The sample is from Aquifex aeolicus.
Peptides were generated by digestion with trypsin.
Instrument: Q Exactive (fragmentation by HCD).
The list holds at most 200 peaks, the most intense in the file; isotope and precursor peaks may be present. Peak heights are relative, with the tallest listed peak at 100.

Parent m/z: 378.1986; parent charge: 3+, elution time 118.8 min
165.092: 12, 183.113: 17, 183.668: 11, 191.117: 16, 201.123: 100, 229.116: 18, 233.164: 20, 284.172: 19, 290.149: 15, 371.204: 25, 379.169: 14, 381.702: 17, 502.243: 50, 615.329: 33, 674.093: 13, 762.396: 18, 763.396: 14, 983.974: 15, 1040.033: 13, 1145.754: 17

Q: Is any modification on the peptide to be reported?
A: No, there is none to report.

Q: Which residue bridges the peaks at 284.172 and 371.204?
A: With a residue mass of 87.032, serine (S) matches the gap of 87.032.

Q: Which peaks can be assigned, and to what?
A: a2 at 201.123; b2 at 229.116; y2 at 284.172; internal AAF at 290.149; y3 at 371.204; y6++ at 381.702; y4 at 502.243; y5 at 615.329

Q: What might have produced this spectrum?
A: DLAAFIMSHK 99%

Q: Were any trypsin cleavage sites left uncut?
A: The peptide contains none.

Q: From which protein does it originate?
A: Cytochrome c552 (cycB1, O66981), residues 157 to 166.

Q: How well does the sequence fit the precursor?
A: By calculation the m/z is 378.1988, which means an error of -0.6 ppm.

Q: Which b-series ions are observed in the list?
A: b2.